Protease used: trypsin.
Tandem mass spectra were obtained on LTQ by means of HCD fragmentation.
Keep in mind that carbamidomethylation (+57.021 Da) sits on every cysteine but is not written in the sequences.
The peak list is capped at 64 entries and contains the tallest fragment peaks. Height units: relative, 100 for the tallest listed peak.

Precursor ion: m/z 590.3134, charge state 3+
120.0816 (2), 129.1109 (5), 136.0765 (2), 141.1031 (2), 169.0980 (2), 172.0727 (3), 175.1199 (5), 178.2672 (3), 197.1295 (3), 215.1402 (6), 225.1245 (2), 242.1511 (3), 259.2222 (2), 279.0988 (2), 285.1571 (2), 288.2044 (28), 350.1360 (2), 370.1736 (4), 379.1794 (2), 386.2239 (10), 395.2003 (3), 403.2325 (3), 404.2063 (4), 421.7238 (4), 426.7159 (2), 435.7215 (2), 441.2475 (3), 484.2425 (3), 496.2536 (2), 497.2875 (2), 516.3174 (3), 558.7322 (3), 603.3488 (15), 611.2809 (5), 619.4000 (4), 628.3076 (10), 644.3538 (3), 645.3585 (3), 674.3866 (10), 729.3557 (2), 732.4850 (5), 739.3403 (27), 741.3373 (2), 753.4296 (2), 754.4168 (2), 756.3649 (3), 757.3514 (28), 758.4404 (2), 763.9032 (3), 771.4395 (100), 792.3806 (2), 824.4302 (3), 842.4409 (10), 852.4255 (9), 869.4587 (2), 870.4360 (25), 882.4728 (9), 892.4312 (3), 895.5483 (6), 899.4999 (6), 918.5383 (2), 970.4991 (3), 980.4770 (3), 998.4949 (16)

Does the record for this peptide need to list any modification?
No modifications to list.

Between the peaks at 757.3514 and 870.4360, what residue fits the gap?
The distance between the peaks is 113.0846, which fits the residue mass of leucine or isoleucine (L/I), 113.0841.

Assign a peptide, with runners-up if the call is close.
ELDRDQIQPASLDLR
Confidence: 0.99
Could also be: none

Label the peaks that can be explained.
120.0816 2 unassigned
129.1109 5 unassigned
136.0765 2 unassigned
141.1031 2 int. PA-CO
169.0980 2 int. PA
172.0727 3 unassigned
175.1199 5 y(1)
178.2672 3 unassigned
197.1295 3 unassigned
215.1402 6 a(2)
225.1245 2 b(2)-H2O
242.1511 3 int. QI
259.2222 2 unassigned
279.0988 2 unassigned
285.1571 2 unassigned
288.2044 28 y(2)
350.1360 2 unassigned
370.1736 4 b(6)-H2O++
379.1794 2 b(6)++
386.2239 10 y(7)++
395.2003 3 unassigned
403.2325 3 y(3)
404.2063 4 unassigned
421.7238 4 unassigned
426.7159 2 b(7)-H2O++
435.7215 2 b(7)++
441.2475 3 y(8)-H2O++
484.2425 3 int. PASLD
496.2536 2 b(4)-H2O
497.2875 2 unassigned
516.3174 3 y(4)
558.7322 3 unassigned
603.3488 15 y(5)
611.2809 5 b(5)-H2O
619.4000 4 unassigned
628.3076 10 unassigned
644.3538 3 unassigned
645.3585 3 unassigned
674.3866 10 y(6)
729.3557 2 a(6)
732.4850 5 unassigned
739.3403 27 b(6)-H2O
741.3373 2 unassigned
753.4296 2 y(7)-H2O
754.4168 2 y(7)-NH3
756.3649 3 unassigned
757.3514 28 b(6)
758.4404 2 unassigned
763.9032 3 y(13)++
771.4395 100 y(7)
792.3806 2 unassigned
824.4302 3 unassigned
842.4409 10 a(7)
852.4255 9 b(7)-H2O
869.4587 2 unassigned
870.4360 25 b(7)
882.4728 9 y(8)-NH3
892.4312 3 unassigned
895.5483 6 unassigned
899.4999 6 y(8)
918.5383 2 unassigned
970.4991 3 a(8)
980.4770 3 b(8)-H2O
998.4949 16 b(8)

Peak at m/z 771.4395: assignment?
What appears at m/z 771.4395 is y(7), namely the last 7 residues (PASLDLR), charge 1+.

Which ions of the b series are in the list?
b6, b7 and b8.

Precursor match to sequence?
A theoretical m/z of 590.3111 puts the error at +3.9 ppm.

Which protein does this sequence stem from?
2`-deoxycytidine 5`-triphosphate deaminase protein (dcd, Q2KCU3), residues 27 to 41.